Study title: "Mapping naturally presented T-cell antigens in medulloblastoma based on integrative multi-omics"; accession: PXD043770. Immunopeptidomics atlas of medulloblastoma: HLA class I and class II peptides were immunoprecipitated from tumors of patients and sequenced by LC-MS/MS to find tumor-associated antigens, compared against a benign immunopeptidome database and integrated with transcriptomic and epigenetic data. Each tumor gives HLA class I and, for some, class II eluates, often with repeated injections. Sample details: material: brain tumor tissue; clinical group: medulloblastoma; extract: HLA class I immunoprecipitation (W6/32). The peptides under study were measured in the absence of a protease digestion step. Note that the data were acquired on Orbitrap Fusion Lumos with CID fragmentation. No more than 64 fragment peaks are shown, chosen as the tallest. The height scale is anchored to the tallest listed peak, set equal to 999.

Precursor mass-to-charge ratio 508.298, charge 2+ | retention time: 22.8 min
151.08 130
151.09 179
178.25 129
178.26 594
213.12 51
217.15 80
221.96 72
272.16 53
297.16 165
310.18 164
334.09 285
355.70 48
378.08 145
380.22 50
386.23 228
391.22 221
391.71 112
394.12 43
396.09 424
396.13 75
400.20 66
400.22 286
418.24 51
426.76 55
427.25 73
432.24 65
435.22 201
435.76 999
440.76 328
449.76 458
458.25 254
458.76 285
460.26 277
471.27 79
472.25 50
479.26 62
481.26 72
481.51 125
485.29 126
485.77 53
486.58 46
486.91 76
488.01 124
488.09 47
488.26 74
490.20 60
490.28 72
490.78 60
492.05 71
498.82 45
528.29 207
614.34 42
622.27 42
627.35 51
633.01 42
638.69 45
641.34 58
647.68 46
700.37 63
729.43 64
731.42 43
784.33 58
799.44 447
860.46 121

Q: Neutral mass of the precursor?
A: With 1.00728 as the proton mass, (m/z − 1.00728) × 2 = 1014.581 Da.

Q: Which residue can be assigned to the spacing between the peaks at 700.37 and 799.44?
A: The observed gap, 99.07, agrees with the residue mass of valine (V), 99.07.

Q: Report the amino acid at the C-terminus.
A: Valine, written V.

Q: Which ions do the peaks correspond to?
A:
217.15	y2 +VV
400.20	b3 +REN
528.29	b4 +K
700.37	b6 +TA
799.44	b7 +V
400.22	b7^2+
449.76	b8^2+ +V
391.22	b7-H2O^2+
391.71	b7-NH3^2+
440.76	b8-H2O^2+
272.16	int TAV

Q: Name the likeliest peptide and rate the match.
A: RENKTAVVV
Reliability: 99%

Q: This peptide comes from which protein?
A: Large ribosomal subunit protein eL18 (RPL18, Q07020), residues 75 to 83.